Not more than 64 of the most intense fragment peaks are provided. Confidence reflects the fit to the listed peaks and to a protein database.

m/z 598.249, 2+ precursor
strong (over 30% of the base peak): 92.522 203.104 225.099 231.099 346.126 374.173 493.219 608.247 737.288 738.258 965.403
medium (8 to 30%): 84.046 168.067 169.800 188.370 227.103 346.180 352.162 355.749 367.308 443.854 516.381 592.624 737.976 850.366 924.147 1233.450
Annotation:
ion	m/z
imm E-H2O	84.046
a2	203.104
b2	231.099
b3	346.126
y4	493.219
y5	608.247
y6	737.288
y7	850.366
y8	965.403
Hits:
- TEDLEDGTC[Carbamidomethyl]R, 99%
PTMs: carbamidomethylation on C9 | Elemental formula: C45H74N14O22S | Bonds covered: 5 of 9 | Measured neutral mass: 1194.483 Da | Residues the ladder does not order: T1-E2, G7-R10

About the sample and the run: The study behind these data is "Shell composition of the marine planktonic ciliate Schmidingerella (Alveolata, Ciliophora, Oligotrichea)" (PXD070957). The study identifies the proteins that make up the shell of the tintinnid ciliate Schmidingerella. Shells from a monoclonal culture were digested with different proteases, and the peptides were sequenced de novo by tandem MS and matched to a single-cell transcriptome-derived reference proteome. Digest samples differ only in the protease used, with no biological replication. Cleavage enzyme: trypsin. Instrument = Q Exactive; fragmentation = HCD.